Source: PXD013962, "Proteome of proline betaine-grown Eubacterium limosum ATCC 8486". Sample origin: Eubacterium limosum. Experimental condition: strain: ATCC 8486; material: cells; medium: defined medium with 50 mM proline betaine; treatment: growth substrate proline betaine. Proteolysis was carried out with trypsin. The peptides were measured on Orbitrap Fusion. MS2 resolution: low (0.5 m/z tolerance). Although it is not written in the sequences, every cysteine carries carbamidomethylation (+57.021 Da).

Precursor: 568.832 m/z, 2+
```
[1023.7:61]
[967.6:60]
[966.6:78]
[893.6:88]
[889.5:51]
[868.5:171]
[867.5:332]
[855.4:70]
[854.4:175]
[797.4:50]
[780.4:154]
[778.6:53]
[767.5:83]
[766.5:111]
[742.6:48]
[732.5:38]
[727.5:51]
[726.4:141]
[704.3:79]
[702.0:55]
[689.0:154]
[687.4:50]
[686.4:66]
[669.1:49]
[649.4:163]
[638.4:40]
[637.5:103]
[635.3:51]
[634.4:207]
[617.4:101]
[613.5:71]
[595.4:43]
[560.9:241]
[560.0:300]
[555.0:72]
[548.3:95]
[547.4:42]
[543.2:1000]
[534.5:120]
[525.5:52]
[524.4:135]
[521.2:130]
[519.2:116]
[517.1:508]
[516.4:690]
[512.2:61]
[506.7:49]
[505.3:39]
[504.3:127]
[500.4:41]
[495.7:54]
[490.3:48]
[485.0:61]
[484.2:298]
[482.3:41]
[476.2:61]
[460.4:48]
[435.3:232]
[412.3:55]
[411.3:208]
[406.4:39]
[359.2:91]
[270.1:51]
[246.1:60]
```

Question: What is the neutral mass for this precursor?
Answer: Subtract 1.00728 from the m/z and multiply the result by 2: 1135.649 Da.

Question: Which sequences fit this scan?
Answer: LGVTELLYTK (confidence 99%)

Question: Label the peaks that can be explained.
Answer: 411.3 -> y3 +YTK, 524.4 -> y4 +L, 637.5 -> y5 +L, 766.5 -> y6 +E, 867.5 -> y7 +T, 966.6 -> y8 +V, 1023.7 -> y9 +G, 270.1 -> b3 +LGV, 500.4 -> b5 +TE, 613.5 -> b6 +L, 726.4 -> b7 +L, 889.5 -> b8 +Y, 482.3 -> b5-H2O, 595.4 -> b6-H2O, 560.0 -> prec-H2O++, 412.3 -> y3 isotope, 525.5 -> y4 isotope, 638.4 -> y5 isotope, 727.5 -> b7 isotope, 868.5 -> y7 isotope, 967.6 -> y8 isotope